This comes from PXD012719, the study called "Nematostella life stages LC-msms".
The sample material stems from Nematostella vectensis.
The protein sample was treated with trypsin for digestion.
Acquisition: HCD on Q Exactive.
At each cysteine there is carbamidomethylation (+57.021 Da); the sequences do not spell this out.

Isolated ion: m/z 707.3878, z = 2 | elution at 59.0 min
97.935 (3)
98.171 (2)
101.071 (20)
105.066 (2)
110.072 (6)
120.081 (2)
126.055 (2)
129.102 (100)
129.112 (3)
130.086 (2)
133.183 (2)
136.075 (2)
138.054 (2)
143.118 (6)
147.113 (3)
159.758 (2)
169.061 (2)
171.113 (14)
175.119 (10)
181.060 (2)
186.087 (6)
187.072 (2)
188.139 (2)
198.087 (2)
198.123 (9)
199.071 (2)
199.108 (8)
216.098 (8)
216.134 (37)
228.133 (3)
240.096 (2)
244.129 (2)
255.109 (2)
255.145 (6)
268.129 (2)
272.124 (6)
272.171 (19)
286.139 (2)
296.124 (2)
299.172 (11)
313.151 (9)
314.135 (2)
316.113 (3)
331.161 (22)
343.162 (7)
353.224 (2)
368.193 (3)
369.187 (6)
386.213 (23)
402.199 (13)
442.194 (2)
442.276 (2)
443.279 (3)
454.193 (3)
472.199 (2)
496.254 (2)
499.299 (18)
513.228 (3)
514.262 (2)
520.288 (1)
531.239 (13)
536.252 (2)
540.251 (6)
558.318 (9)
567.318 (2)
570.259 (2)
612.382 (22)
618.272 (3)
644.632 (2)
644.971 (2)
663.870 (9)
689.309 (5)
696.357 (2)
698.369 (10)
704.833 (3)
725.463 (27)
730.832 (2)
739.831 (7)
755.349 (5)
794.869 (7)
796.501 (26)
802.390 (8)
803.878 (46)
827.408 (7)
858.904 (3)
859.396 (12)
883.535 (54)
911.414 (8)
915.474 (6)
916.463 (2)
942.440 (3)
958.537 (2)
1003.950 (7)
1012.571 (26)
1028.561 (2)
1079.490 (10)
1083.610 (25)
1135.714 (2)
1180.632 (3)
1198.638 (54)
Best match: SKDAESALLINPR
ID confidence: secure, 99%
Lower-ranked matches: none in contention
Chemical formula: C60H104N18O21
Theoretical neutral mass: 1412.7623 Da
Backbone bonds with an ion: 12 of 12
Precursor neutral mass: 1412.761 Da
Fragment assignments: 129.112 (imm(R)), 175.119 (y1), 187.072 (int. DA), 188.139 (a2), 198.123 (b2-H2O), 199.108 (b2-NH3), 216.134 (b2), 228.133 (int. IN), 244.129 (int. KD), 255.145 (y2-NH3), 272.171 (y2), 313.151 (b3-H2O), 314.135 (b3-NH3), 316.113 (int. DAE), 331.161 (b3), 369.187 (y3-NH3), 386.213 (y3), 402.199 (b4), 442.276 (y8++), 499.299 (y4), 513.228 (b5-H2O), 531.239 (b5), 612.382 (y5), 618.272 (b6), 663.870 (y12++), 689.309 (b7), 725.463 (y6), 796.501 (y7), 802.390 (b8), 883.535 (y8), 915.474 (b9), 1012.571 (y9), 1028.561 (b10), 1083.610 (y10), 1180.632 (y11-H2O), 1198.638 (y11)
Further peaks fit a co-eluting peptide: LGQSQPTSLEHDMETYRK, 3+, precursor 707.34. Ions: 147.113 (y1), 171.113 (b2), 299.172 (b3), 514.262 (b5), 827.408 (y6), 1079.490 (y8)